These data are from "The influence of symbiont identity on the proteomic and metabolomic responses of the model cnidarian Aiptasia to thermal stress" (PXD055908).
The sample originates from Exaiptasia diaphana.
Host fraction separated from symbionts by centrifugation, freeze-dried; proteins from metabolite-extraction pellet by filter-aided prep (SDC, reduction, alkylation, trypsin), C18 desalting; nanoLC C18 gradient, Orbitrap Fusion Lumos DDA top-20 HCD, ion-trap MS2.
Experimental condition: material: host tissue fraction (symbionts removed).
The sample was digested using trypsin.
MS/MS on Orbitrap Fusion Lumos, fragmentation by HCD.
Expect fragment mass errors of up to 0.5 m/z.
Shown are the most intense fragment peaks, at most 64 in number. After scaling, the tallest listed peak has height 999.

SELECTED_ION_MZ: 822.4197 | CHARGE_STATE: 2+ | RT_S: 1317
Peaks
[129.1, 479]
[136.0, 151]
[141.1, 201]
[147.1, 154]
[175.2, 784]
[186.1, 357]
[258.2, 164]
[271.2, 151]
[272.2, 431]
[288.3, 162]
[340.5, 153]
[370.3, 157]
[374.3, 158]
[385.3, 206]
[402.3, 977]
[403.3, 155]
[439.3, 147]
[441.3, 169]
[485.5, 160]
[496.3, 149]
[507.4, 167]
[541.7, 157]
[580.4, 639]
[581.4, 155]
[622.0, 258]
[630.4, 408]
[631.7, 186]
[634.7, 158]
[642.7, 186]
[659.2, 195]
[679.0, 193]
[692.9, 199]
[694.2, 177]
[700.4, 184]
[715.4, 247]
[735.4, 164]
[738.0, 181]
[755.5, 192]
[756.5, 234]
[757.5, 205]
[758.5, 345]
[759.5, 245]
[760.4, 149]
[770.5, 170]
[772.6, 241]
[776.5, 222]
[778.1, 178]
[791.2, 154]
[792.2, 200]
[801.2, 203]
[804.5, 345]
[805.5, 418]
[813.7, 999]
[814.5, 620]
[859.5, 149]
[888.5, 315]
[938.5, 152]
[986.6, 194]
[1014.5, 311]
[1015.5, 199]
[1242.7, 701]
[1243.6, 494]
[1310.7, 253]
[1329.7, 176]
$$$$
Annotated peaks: 175.2 is y1+, 288.3 is y2+, 402.3 is y3+, 630.4 is y5+, 759.5 is y6+, 888.5 is y7+, 580.4 is y9++, 758.5 is y12++, 485.5 is b4+, 756.5 is b6+, 1014.5 is b8+, 1242.7 is b10+, 622.0 is b10++, 679.0 is b11++, 735.4 is b12++, 271.2 is y2-NH3+, 385.3 is y3-NH3+, 813.7 is precursor-H2O++, 403.3 is y3+ iso1, 760.4 is y6+ iso1, 1015.5 is b8+ iso1, 1243.6 is b10+ iso1
Likeliest peptide: KLAD[Carbamidomethyl]RDEEIDNLR (long shot, 35%) / something unlisted (likely, 65%)
Measured neutral mass: 1642.825 Da